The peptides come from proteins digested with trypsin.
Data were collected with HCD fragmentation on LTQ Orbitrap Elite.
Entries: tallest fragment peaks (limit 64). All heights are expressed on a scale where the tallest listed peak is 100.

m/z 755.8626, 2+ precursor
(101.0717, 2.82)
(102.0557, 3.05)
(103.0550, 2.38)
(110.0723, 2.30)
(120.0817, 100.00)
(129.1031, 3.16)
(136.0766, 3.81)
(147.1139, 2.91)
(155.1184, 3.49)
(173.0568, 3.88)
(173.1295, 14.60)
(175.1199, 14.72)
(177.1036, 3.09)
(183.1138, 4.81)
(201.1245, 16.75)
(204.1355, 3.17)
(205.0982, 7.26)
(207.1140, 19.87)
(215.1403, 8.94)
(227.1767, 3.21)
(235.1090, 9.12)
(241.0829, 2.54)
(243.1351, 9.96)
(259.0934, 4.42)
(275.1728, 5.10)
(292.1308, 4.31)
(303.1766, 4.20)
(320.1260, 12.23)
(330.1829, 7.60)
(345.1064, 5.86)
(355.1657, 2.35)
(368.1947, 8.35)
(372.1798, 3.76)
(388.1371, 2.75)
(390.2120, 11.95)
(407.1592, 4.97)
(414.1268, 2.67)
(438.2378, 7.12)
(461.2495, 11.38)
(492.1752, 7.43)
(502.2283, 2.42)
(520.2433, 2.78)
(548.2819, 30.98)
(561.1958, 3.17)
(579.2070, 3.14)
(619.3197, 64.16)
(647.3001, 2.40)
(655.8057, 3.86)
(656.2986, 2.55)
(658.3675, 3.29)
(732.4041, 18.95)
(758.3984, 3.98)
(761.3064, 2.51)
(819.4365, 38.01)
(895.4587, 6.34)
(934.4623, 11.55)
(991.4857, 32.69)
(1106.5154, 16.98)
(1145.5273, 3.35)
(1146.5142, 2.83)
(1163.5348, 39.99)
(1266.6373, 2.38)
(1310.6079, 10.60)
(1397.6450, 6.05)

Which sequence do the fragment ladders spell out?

Precursor m/z 755.8626 at 2+ works out to 1509.711 Da neutral mass.

We read the y series from the C-terminus, starting from water plus a proton (19.018):
y1 175.1199: +156.1021 = R
y2 303.1766: +128.0567 = Q
y3 390.2120: +87.0354 = S
y4 461.2495: +71.0375 = A
y5 548.2819: +87.0324 = S
y6 619.3197: +71.0378 = A
y7 732.4041: +113.0844 = L/I
y8 819.4365: +87.0324 = S
y9 934.4623: +115.0258 = D
y10 991.4857: +57.0234 = G
y11 1106.5154: +115.0297 = D
y12 1163.5348: +57.0194 = G
y13 1310.6079: +147.0731 = F
y14 1397.6450: +87.0371 = S
What is left from the last y ion to MH+: 113.07 = L/I

We read the b series from the N-terminus, starting from a proton (1.007):
b2 201.1245: +200.1172 = perhaps L/I + S, or T + V (order unknown)
b 520.2433: +319.1188 = a gap, not read here

LSFGDGDSIASASQR is the matched peptide, and its calculated mass is 1509.706 Da. Note that the steps do not separate L from I.

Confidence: almost certain
Assigned peaks:
immonium F 120.0817
y6 619.3197
y12 1163.5348
y8 819.4365
y10 991.4857
y5 548.2819
int(SF-CO) 207.1140
y7 732.4041
y11 1106.5154
b2 201.1245
y1 175.1199
a2 173.1295
int(FGD) 320.1260
y3 390.2120
y9 934.4623
y4 461.2495
y13 1310.6079
int(SF) 235.1090
b3-H2O 330.1829
int(FG) 205.0982
y14 1397.6450
int(GDGD) 345.1064
int(SFGD) 407.1592
b2-H2O 183.1138
int(SFG) 292.1308
y2 303.1766
int(GD) 173.0568
y13²⁺ 655.8057
y12-H2O 1145.5273
int(FG-CO) 177.1036
y12-NH3 1146.5142
immonium Q 101.0717
b5 520.2433
b5-H2O 502.2283